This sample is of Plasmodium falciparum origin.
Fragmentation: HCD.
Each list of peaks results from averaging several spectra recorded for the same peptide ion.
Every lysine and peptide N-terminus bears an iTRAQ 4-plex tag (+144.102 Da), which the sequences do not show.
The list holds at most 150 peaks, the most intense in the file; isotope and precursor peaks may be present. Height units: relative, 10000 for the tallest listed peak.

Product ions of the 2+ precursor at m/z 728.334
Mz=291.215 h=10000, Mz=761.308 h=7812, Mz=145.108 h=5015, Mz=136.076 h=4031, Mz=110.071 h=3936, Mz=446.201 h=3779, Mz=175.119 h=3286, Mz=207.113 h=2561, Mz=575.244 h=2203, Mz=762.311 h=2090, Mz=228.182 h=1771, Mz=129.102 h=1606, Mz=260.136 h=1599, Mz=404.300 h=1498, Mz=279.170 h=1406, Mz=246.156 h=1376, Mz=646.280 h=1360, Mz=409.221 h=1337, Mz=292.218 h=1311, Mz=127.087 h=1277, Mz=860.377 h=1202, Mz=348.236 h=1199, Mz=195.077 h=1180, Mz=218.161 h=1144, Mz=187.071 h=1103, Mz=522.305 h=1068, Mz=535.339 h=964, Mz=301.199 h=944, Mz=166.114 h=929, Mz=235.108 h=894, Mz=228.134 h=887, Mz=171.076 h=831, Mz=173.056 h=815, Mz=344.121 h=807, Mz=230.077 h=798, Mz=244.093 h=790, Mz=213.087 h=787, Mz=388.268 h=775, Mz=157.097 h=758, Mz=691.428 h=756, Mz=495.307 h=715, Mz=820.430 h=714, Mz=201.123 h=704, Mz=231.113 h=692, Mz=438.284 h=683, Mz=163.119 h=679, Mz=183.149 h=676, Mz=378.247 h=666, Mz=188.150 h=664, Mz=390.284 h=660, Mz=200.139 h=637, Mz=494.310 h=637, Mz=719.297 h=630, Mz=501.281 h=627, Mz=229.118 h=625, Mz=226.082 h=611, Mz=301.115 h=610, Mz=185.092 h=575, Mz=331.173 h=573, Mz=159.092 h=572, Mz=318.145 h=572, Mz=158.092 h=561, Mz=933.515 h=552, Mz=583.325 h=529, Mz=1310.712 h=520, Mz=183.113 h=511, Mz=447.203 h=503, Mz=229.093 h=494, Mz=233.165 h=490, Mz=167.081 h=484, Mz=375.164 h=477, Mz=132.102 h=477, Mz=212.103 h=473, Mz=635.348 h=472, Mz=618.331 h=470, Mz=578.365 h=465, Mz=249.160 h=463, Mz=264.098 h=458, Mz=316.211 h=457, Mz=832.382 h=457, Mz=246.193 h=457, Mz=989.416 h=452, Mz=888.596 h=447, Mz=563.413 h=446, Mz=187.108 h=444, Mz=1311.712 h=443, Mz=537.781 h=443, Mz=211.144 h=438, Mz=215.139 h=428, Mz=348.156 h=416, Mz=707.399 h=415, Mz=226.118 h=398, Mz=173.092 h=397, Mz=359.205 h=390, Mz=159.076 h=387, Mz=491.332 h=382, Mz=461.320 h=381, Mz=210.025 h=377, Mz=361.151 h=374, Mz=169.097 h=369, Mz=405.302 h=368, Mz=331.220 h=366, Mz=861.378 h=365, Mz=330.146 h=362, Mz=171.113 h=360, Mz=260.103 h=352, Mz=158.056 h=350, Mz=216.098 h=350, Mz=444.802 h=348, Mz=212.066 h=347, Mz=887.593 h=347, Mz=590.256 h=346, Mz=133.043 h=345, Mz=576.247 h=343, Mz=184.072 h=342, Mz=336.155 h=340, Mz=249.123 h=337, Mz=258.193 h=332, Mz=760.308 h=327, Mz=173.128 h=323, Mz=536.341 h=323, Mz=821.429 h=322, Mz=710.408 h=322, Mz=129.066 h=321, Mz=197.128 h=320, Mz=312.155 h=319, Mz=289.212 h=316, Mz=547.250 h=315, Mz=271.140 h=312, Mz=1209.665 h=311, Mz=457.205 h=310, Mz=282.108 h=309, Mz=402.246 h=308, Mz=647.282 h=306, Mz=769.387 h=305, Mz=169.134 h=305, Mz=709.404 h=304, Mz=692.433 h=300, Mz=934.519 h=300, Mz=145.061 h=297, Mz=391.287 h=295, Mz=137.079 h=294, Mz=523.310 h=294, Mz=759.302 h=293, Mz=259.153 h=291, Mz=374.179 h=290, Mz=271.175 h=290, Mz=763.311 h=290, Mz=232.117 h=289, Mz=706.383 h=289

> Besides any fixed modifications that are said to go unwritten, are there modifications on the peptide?
No modifications to list.

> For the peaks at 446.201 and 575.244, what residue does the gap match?
The spacing of 129.043 matches glutamate (E), whose residue mass is 129.043.

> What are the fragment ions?
132.10 is y1, 145.11 is whole tag, 260.14 is b1, 279.17 is y2, 331.17 is b2, 446.20 is b3, 447.20 is b3+i, 547.25 is a4, 575.24 is b4, 576.25 is b4+i, 646.28 is b5, 647.28 is b5+i, 761.31 is b6, 762.31 is b6+i, 763.31 is b6+2i, 832.38 is a7, 860.38 is b7, 861.38 is b7+i, 989.42 is b8

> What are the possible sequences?
* DADEADVETSFI 0.99

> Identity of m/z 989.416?
m/z 989.416: b8, the first 8 residues (DADEADVE), charge 1+.

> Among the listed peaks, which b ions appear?
b1, b2, b3, b4, b5, b6, b7 and b8.

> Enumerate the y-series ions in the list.
y1 and y2.